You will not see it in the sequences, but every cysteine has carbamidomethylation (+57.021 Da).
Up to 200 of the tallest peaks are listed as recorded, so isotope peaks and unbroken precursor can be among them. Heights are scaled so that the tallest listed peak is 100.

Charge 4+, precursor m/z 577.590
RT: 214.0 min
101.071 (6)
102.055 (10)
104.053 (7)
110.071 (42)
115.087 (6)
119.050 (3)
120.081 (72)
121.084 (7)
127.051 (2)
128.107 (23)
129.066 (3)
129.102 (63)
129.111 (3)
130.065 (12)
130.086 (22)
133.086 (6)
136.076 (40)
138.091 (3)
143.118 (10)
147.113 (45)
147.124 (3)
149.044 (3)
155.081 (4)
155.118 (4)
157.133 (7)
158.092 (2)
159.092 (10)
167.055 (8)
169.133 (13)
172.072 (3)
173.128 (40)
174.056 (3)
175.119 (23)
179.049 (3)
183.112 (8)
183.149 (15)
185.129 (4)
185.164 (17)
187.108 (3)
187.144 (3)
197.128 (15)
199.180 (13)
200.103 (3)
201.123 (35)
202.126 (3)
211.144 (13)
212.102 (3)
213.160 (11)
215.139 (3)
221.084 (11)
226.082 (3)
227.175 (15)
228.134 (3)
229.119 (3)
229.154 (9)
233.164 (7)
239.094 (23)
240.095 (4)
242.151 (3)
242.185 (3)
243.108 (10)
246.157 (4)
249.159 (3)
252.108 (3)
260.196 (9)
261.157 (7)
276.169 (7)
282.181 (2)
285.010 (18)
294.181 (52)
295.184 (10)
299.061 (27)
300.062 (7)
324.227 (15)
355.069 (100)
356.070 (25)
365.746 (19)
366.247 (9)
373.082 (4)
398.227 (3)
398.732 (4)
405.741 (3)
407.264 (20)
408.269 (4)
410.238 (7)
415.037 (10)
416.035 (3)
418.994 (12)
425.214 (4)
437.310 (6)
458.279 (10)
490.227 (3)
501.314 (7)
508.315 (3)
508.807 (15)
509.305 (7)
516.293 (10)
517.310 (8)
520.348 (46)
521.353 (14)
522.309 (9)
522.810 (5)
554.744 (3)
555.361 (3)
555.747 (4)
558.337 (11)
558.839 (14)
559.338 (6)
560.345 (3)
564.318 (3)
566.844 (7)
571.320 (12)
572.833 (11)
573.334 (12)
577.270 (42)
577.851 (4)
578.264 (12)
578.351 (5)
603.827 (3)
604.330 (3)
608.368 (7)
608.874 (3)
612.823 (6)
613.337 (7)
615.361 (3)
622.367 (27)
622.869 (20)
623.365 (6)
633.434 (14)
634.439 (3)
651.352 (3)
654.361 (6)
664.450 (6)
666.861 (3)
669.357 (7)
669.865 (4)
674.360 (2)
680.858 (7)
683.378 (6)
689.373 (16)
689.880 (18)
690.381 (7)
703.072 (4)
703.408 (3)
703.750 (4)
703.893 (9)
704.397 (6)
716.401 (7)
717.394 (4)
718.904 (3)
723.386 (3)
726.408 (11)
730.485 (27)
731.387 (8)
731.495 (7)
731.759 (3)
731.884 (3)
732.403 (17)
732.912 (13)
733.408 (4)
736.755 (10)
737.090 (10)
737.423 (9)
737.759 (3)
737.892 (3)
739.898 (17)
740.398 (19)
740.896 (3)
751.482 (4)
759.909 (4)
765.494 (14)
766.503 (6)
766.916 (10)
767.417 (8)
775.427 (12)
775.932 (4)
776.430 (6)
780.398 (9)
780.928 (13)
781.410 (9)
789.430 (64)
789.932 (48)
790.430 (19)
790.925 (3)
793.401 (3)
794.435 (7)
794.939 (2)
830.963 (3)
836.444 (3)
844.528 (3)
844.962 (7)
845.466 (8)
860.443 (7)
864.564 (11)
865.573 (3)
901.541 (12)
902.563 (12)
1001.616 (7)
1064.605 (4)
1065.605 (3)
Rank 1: VTVVRPVLHNQYGNPLLLFK - 99%
Modified residues: none
Elemental formula: C109H175N29O26
Theoretical neutral mass: 2306.3263 Da
Explained intensity: 54%
Cleavages seen: 16 of 19
Protein match: Hydrocephalus-inducing protein homolog (HYDIN, Q4G0P3)
Taxon: Homo sapiens
Neutral mass: 2306.331 Da
Order taken from the database: V3-R5, P6-V7
Peak annotations: {"101.071": "Imm-Q", "110.071": "Imm-H", "120.081": "Imm-F", "121.084": "Imm-F 13C", "129.102": "y1-H2O", "130.086": "y1-NH3", "136.076": "Imm-Y", "147.113": "y1", "169.133": "int(PV-CO)", "172.072": "int(GN)", "173.128": "a2", "183.112": "b2-H2O", "183.149": "int(PL-CO)", "185.164": "int(VL-CO)", "197.128": "int(PV)", "199.180": "int(LL-CO)", "201.123": "b2", "202.126": "b2 13C", "211.144": "int(PL)", "212.102": "int(NP)", "213.160": "int(VL)", "227.175": "int(LL)", "233.164": "int(LF-CO)", "243.108": "int(NQ)", "252.108": "int(HN)", "261.157": "int(LF)", "276.169": "y2-H2O", "282.181": "b3-H2O", "294.181": "y2", "295.184": "y2 13C", "324.227": "int(PLL)", "365.746": "y6++", "366.247": "y6++ 13C", "407.264": "y3", "408.269": "y3 13C", "437.310": "int(PLLL)", "501.314": "b9++", "520.348": "y4", "521.353": "y4 13C", "555.361": "b5", "558.337": "b10++", "558.839": "b10++ 13C", "559.338": "b10++ 13C2", "573.334": "prec-NH3++++", "622.367": "b11++", "622.869": "b11++ 13C", "623.365": "b11++ 13C2", "633.434": "y5", "634.439": "y5 13C", "689.373": "int(PVLHNQ)", "690.381": "int(PVLHNQ) 13C", "703.072": "y18+++", "703.408": "y18+++ 13C", "703.893": "b12++", "704.397": "b12++ 13C", "730.485": "y6", "731.495": "y6 13C", "732.403": "b13++", "736.755": "y19+++", "737.090": "y19+++ 13C", "737.423": "y19+++ 13C2", "737.759": "y19+++ 13C3", "751.482": "b7", "789.430": "b14++", "789.932": "b14++ 13C", "790.430": "b14++ 13C2", "790.925": "b14++ 13C3", "844.528": "y7", "864.564": "b8", "865.573": "b8 13C", "901.541": "y8", "1001.616": "b9", "1064.605": "y9", "1065.605": "y9 13C"}

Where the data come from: Sample from Homo sapiens. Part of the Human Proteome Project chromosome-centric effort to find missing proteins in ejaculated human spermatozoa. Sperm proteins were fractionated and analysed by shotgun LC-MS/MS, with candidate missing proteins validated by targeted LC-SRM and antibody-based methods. Cleavage enzyme: trypsin. The fragments were produced by HCD.